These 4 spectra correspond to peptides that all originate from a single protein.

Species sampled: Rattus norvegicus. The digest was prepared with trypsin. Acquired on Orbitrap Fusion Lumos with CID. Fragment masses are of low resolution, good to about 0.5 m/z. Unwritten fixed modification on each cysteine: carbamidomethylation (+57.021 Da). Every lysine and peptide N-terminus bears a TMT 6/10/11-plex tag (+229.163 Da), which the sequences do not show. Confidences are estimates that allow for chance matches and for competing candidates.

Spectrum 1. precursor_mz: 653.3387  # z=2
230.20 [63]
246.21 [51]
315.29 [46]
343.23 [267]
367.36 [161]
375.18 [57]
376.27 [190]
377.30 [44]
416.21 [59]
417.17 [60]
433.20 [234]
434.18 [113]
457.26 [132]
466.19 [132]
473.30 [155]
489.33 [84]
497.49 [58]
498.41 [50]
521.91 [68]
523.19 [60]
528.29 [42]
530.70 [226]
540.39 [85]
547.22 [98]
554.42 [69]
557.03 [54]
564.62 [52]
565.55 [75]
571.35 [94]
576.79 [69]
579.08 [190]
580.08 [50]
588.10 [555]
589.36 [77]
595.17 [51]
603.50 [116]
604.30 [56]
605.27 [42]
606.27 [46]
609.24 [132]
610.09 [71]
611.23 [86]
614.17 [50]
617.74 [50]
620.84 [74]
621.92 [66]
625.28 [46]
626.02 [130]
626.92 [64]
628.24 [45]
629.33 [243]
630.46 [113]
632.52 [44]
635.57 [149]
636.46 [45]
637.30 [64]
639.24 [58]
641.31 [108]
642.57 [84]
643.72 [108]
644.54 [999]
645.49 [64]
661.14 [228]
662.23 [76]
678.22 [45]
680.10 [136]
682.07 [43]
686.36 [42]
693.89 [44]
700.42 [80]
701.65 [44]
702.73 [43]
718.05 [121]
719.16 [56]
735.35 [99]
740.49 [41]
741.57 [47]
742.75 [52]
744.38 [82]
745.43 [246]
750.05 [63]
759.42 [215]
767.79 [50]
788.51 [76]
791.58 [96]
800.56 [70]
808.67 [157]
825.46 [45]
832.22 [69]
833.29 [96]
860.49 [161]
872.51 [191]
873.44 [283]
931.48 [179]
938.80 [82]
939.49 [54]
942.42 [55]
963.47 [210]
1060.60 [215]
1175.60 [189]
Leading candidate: LPMGMTAENL (confidence 99%)
Explained peaks:
m/z 644.54: p-H2O^2+
m/z 343.23: b1
m/z 759.42: b5
m/z 1060.60: b8
m/z 963.47: y9
m/z 931.48: b7
m/z 860.49: b6
m/z 735.35: y7
m/z 547.22: y5
m/z 571.35: b3
m/z 375.18: y3
m/z 246.21: y2
m/z 315.29: a1

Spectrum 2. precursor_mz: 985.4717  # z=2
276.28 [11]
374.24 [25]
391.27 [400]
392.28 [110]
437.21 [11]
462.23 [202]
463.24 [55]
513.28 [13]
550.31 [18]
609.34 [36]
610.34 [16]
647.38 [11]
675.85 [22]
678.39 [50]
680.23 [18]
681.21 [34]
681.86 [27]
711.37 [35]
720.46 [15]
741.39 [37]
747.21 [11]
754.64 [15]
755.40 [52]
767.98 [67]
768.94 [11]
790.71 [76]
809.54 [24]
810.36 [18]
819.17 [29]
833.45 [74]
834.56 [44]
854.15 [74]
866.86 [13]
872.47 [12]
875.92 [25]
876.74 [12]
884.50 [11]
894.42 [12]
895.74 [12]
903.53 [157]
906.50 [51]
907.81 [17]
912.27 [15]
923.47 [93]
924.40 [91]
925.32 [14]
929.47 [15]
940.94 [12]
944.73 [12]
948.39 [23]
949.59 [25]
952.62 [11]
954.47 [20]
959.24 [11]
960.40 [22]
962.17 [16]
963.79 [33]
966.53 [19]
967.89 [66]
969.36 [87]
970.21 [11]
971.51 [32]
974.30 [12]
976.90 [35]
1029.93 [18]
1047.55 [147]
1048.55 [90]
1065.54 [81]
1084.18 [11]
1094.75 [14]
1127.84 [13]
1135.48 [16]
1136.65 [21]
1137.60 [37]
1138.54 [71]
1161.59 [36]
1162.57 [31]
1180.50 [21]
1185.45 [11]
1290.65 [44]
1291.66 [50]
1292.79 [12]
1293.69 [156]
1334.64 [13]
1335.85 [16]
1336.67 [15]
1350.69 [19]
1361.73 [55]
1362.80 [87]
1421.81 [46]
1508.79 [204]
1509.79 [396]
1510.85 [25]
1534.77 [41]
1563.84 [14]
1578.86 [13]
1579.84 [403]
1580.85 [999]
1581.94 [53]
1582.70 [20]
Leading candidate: DM(ox)DLIDVNEAFAPQF (confidence 99%)
Explained peaks:
m/z 1579.84: b12
m/z 391.27: y3
m/z 1508.79: b11
m/z 462.23: y4
m/z 1047.55: b7
m/z 392.28: y3 isotope
m/z 923.47: y8
m/z 1048.55: b7 isotope
m/z 833.45: b5
m/z 463.24: y4 isotope
m/z 1361.73: b10
m/z 906.50: y8-NH3
m/z 1290.65: b9
m/z 834.56: b5 isotope
m/z 1137.60: y10
m/z 609.34: y5
m/z 1161.59: b8
m/z 1162.57: b8 isotope
m/z 374.24: y3-NH3
m/z 809.54: y7
m/z 948.39: b6
m/z 610.34: y5 isotope

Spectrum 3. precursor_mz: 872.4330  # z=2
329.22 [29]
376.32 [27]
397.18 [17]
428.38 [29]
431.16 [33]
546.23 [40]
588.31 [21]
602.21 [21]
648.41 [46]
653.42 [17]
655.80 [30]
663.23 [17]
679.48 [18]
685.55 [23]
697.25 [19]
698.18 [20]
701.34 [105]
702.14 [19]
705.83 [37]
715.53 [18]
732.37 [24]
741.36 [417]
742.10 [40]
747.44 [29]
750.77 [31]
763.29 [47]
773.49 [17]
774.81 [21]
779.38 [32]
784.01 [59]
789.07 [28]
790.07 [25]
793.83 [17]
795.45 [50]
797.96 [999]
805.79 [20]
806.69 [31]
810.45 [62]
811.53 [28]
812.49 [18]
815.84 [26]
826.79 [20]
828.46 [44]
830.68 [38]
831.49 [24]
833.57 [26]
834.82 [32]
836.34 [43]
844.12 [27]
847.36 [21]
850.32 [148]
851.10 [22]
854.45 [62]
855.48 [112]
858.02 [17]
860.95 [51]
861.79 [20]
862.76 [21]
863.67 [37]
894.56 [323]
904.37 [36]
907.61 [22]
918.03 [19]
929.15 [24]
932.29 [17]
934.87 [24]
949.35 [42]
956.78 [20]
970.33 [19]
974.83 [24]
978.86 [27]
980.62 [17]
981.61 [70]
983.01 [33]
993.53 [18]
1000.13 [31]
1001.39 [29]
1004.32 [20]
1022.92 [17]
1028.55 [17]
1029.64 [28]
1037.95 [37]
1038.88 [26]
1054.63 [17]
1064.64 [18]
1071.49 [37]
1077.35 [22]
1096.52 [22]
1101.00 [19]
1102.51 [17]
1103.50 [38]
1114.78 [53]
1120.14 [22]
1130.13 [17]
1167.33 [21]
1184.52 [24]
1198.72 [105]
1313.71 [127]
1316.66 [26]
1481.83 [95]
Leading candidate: VVGYFVSGCDPAIM (confidence 99%)
Explained peaks:
m/z 894.56: b6
m/z 850.32: y8
m/z 1313.71: b10
m/z 1198.72: b9
m/z 1481.83: b12
m/z 981.61: b7
m/z 795.45: b5
m/z 763.29: y7
m/z 648.41: b4
m/z 949.35: y9
m/z 546.23: y5
m/z 431.16: y4
m/z 428.38: b2
m/z 329.22: b1
m/z 1316.66: y12
m/z 1096.52: y10

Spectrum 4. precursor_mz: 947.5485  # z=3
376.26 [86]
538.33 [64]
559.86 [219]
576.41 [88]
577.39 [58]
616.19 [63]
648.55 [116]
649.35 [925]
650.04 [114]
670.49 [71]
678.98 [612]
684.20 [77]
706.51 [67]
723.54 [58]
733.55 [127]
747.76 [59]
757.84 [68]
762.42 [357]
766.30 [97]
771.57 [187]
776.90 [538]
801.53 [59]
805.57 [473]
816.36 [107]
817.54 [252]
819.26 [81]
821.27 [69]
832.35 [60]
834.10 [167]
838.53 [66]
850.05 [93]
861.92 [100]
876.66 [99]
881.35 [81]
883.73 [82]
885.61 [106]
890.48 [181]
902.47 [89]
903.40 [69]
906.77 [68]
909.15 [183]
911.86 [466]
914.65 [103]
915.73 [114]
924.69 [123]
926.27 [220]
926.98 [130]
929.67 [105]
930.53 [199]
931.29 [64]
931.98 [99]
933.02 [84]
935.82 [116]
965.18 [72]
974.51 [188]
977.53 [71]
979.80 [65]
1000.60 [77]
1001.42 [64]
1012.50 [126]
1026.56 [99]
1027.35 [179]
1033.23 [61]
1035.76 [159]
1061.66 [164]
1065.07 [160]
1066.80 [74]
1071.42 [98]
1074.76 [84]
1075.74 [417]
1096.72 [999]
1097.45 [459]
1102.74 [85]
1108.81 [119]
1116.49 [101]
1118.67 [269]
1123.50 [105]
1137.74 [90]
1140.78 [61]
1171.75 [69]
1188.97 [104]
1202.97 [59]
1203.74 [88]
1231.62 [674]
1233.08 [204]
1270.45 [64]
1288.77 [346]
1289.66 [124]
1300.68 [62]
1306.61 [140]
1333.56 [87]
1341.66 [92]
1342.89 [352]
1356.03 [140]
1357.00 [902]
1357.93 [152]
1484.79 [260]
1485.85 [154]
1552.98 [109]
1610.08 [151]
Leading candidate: SGCDPAIMGIGPVPAITGALKK (confidence 99%)
Explained peaks:
m/z 1096.72: y18^2+
m/z 649.35: b4
m/z 1357.00: y9
m/z 1231.62: b10
m/z 678.98: y9^2+
m/z 776.90: y11^2+
m/z 805.57: y12^2+
m/z 1075.74: y6
m/z 1288.77: b11
m/z 1118.67: b9
m/z 1484.79: b13
m/z 930.53: b7
m/z 1061.66: b8
m/z 1485.85: b13 isotope
m/z 1357.93: y9 isotope
m/z 1610.08: y12
m/z 733.55: y2
m/z 1289.66: b11 isotope
m/z 1552.98: y11
m/z 1188.97: y7
m/z 376.26: y1
m/z 883.73: b16^2+
m/z 1171.75: y7-NH3

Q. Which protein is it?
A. 3-ketoacyl-CoA thiolase, mitochondrial (Acaa2, P13437).

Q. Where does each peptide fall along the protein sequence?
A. LPMGMTAENL (159-168), VVGYFVSGCDPAIM (279-292), SGCDPAIMGIGPVPAITGALKK (285-306), DMDLIDVNEAFAPQF (313-327).

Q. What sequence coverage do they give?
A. A total of 53 of 397 residues (13%).